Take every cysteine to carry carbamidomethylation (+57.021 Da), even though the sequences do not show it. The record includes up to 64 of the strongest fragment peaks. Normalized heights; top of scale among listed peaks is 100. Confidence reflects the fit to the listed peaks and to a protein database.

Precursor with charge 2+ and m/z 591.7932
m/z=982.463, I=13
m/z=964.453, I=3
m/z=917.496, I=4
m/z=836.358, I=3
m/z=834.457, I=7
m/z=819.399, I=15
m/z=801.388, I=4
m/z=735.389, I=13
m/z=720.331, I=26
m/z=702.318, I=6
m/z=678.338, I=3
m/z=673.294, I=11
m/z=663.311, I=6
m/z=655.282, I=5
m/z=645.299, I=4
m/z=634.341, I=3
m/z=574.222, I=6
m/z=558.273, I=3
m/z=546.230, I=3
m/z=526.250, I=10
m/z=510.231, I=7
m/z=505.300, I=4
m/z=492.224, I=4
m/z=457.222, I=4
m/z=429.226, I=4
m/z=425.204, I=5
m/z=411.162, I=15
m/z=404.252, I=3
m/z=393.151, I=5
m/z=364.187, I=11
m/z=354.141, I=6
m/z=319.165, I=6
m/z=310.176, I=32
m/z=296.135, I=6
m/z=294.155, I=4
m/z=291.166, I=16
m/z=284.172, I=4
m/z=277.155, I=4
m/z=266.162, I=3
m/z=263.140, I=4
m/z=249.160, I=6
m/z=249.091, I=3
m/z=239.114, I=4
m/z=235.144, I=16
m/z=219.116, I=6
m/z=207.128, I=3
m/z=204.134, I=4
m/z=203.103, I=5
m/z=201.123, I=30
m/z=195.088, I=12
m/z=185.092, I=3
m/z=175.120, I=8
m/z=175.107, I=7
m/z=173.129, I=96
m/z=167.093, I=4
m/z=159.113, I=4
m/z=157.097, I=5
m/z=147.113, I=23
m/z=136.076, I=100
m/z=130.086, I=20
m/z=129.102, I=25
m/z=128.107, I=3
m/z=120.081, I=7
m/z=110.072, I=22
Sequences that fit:
  SLYVGHTDYK, 0.99
Chemical formula: C54H79N13O17
Mass error: +0.1 ppm
Intensity explained: 76%
Observed mass: 1181.572 Da
Order not fixed by the main ion series: S1-L2
Explained peaks:
147.113 → y1+
310.176 → y2+
425.204 → y3+
526.250 → y4+
663.311 → y5+
720.331 → y6+
819.399 → y7+
982.463 → y8+
201.123 → b2+
364.187 → b3+
129.102 → y1-H2O+
130.086 → y1-NH3+
645.299 → y5-H2O+
702.318 → y6-H2O+
801.388 → y7-H2O+
964.453 → y8-H2O+
173.129 → a2+
157.097 → internal VG
167.093 → internal GH-CO
195.088 → internal GH
235.144 → internal YV-CO
239.114 → internal HT
249.160 → internal LY-CO
263.140 → internal YV
277.155 → internal LY
294.155 → internal VGH
296.135 → internal GHT
354.141 → internal HTD
411.162 → internal GHTD
457.222 → internal YVGH
110.072 → imm(H)
136.076 → imm(Y)

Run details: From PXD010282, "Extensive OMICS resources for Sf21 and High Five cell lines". The study's record names Spodoptera frugiperda and Trichoplusia ni. Experimental condition: strain: Sf21; material: cells; extract: tryptic peptides, high pH reversed-phase prefractionated; method: MaxQuant Andromeda peak list, HCD FTMS. Enzyme: trypsin. Charge deconvolution was applied to those fragments whose charge was readable.